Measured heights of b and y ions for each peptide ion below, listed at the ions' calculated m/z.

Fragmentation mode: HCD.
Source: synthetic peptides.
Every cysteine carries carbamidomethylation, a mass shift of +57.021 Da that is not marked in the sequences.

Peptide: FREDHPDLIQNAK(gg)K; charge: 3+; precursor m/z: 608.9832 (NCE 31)
  147.113  100 y1
  343.156  80 b5^2
  351.698  10 y5^2
  389.251  120 y2
  391.683  20 b6^2
  408.240  20 y6^2
  433.219  20 b3
  449.196  999 b7^2
  460.288  80 y3
  505.738  559 b8^2
  548.246  260 b4
  562.280  190 b9^2
  570.822  350 y9^2
  574.331  210 y4
  626.309  130 b10^2
  639.352  10 y10^2
  683.331  90 b11^2
  685.305  719 b5
  702.389  300 y5
  718.849  120 b12^2
  815.473  210 y6
  839.918  50 b13^2
  897.385  60 b7
  928.557  120 y7
  1010.469  60 b8
  1043.584  60 y8
  1123.553  50 b9
  1140.637  50 y9

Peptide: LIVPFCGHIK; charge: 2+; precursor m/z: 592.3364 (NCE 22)
  147.113  20 y1
  227.175  779 b2
  326.244  300 b3
  429.718  460 y7^2
  479.252  569 y8^2
  535.794  10 y9^2
  614.308  20 y5
  761.376  30 y6
  858.429  999 y7
  957.497  210 y8

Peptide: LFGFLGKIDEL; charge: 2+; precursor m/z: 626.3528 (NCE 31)
  132.102  140 y1
  261.160  490 b2
  318.181  470 b3
  465.250  90 b4
  674.372  629 y6
  763.450  120 b7
  787.456  549 y7
  876.534  90 b8
  934.524  140 y8
  991.546  999 y9
  1120.604  80 b10
  1138.614  220 y10

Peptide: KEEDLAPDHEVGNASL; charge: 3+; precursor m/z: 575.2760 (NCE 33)
  110.071  130 immonium H
  132.102  999 y1
  219.134  739 y2
  258.145  60 b2
  290.171  20 y3
  387.187  70 b3
  502.214  230 b4
  518.241  240 b9^2
  582.762  699 b10^2
  615.298  280 b5
  632.296  270 b11^2
  660.807  430 b12^2
  669.320  70 y13^2
  686.336  330 b6
  717.828  899 b13^2
  753.347  480 b14^2
  783.388  20 b7
  796.863  80 b15^2
  898.415  90 b8
  1035.474  50 b9
  1164.517  40 b10
  1263.585  10 b11

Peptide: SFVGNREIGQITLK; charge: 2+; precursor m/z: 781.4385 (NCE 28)
  147.113  819 y1
  235.108  410 b2
  260.197  829 y2
  334.176  140 b3
  361.245  999 y3
  474.329  190 y4
  544.778  450 b10^2
  601.320  310 b11^2
  614.854  90 y11^2
  651.844  599 b12^2
  659.409  300 y6
  664.388  260 y12^2
  790.384  300 b7
  901.535  90 y8
  903.468  629 b8
  960.490  230 b9
  1088.548  859 b10
  1201.632  739 b11
  1228.701  240 y11
  1302.680  699 b12
  1327.769  80 y12
  1415.764  589 b13

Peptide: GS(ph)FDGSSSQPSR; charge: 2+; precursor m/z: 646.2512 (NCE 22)
  175.119  50 y1
  225.027  20 b2
  262.151  20 y2
  359.204  999 y3
  487.122  40 b4
  487.262  170 y4
  534.241  120 y10^2
  574.294  280 y5
  631.176  30 b6
  661.326  430 y6
  748.358  170 y7
  805.380  430 y8
  920.407  340 y9
  933.299  80 b9
  1067.475  30 y10

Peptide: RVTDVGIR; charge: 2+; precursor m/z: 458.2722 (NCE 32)
  175.119  380 y1
  256.177  20 b2
  345.224  30 y3
  357.224  30 b3
  444.293  999 y4
  472.251  919 b4
  559.320  50 y5
  571.320  60 b5
  628.341  370 b6
  660.367  200 y6
  741.425  170 b7
  759.436  200 y7

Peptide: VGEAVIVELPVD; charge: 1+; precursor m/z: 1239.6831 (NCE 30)
  157.097  20 b2
  233.113  20 y2
  286.140  130 b3
  330.166  490 y3
  357.177  889 b4
  443.250  170 y4
  456.245  949 b5
  569.329  999 b6
  668.398  350 b7
  797.440  609 b8
  910.524  130 b9

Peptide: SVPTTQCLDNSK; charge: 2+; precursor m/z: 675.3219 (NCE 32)
  147.113  70 y1
  187.108  90 b2
  234.145  80 y2
  348.188  120 y3
  463.215  100 y4
  533.745  20 y9^2
  576.299  100 y5
  582.272  999 y10^2
  614.314  50 b6
  736.329  230 y6
  864.388  120 y7
  965.436  410 y8
  1066.483  250 y9
  1163.536  300 y10

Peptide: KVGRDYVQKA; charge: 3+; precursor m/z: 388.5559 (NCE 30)
  218.150  593 y2
  228.171  31 b2
  278.664  62 b5^2
  346.208  156 y3
  360.195  94 b6^2
  409.730  343 b7^2
  468.749  437 y8^2
  473.759  219 b8^2
  518.283  999 y9^2
  556.320  62 b5
  946.510  94 b8